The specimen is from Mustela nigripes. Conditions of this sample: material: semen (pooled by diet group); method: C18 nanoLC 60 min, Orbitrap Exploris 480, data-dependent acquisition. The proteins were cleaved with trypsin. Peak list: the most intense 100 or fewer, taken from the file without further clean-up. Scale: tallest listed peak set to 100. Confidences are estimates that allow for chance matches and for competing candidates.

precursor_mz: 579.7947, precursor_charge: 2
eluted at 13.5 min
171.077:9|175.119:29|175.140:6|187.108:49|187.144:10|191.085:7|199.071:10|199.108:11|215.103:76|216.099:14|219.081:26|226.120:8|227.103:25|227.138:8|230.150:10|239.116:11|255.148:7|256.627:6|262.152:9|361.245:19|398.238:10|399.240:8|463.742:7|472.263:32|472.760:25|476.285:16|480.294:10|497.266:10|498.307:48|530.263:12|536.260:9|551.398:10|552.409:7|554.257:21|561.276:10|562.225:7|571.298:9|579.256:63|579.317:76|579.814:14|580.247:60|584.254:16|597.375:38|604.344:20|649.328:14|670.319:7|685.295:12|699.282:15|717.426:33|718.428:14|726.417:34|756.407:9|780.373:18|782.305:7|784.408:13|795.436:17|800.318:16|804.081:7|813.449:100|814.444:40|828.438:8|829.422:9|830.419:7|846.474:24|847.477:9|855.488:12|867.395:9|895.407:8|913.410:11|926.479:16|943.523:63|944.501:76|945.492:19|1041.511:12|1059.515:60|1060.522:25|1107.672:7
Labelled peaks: 361.245 y3 +TIK, 498.307 y4 +H, 597.375 y5 +V, 726.417 y6 +E, 813.449 y7 +S, 944.501 y8 +M, 1059.515 y9 +D, 530.263 y9^2+, 215.103 b2 +VD, 562.225 b5 +MSE, 480.294 y4-18, 795.436 y7-18, 926.479 y8-18, 463.742 y8-18^2+, 1041.511 y9-18, 187.108 a2, 191.085 internal MS-28, 219.081 internal MS, 239.116 internal HT, 1060.522 y9 M+1
Sequence: VDMSEVHTIK
Match confidence: 0.99
PTMs: none | Mass error: -0.2 ppm | Backbone bonds with an ion: 7 of 9 | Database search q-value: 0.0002 | Observed mass: 1157.575 Da